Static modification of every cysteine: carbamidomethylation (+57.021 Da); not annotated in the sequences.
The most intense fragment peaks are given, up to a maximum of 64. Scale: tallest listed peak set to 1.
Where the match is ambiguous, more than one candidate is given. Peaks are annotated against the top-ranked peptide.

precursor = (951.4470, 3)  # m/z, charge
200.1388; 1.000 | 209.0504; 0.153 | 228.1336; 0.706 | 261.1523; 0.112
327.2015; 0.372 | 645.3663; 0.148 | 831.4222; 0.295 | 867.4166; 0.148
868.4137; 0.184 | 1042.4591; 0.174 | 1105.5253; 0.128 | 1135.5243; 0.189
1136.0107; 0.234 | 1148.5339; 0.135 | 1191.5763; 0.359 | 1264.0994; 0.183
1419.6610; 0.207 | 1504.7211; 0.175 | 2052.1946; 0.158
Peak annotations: a2 at 200.1388 | b2 at 228.1336 | b3 at 327.2015 | y5 at 645.3663 | y7 at 831.4222 | y19(2+) at 1042.4591 | y10 at 1191.5763 | y13 at 1504.7211
Candidate: NLVSGIGQSCFGGANAQSCLGEDNLRK [90%]
Precursor error: -5.2 ppm
Explained intensity: 64%
Bond coverage: 7 of 26
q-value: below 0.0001
Protein match: Iron(III) dicitrate transport protein FecA (fecA, A0A0K2G9R9)
Location: 456-482
Observed mass: 2851.319 Da

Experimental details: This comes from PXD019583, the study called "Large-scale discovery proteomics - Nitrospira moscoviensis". The material is from Nitrospira moscoviensis. The peptides come from proteins digested with trypsin. Measurements were performed with Q Exactive as the instrument.